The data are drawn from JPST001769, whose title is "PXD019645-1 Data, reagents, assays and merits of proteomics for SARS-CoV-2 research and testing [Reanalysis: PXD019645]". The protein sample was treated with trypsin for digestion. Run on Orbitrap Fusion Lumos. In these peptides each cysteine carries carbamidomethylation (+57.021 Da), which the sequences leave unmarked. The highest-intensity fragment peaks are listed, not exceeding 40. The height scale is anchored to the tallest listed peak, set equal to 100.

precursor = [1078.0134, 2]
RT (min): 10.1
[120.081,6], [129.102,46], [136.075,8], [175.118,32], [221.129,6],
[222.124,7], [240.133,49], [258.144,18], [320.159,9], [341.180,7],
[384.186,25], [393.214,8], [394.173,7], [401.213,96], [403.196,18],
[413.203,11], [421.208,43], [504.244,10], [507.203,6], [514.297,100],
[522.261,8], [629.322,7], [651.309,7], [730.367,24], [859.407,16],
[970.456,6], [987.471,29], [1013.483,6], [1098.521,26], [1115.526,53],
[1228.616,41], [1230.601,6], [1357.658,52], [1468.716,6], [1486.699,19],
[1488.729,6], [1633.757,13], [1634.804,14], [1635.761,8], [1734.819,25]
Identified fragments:
m/z 175.118: y1 +R
m/z 401.213: y3 +PE
m/z 514.297: y4 +I
m/z 629.322: y5 +D
m/z 730.367: y6 +T
m/z 859.407: y7 +E
m/z 987.471: y8 +Q
m/z 1115.526: y9 +Q
m/z 1228.616: y10 +I
m/z 1357.658: y11 +E
m/z 1486.699: y12 +E
m/z 1633.757: y13 +F
m/z 1734.819: y14 +T
m/z 1013.483: y16++ +KY
m/z 258.144: b2 +EK
m/z 421.208: b3 +Y
m/z 522.261: b4 +T
m/z 384.186: y3-NH3
m/z 970.456: y8-NH3
m/z 1098.521: y9-NH3
m/z 240.133: b2-H2O
m/z 403.196: b3-H2O
m/z 504.244: b4-H2O
m/z 651.309: b5-H2O
m/z 393.214: a3
m/z 507.203: int(TFEE)
m/z 120.081: imm(F)
m/z 136.075: imm(Y)
Shortlist:
1) EKYTFEEIQQETDIPER (0.99)
PTMs: none
Formula: C94H143N23O35
Precursor error: +0.3 ppm
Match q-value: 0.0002
Measured neutral mass: 2154.012 Da
Order taken from the database: P15-E16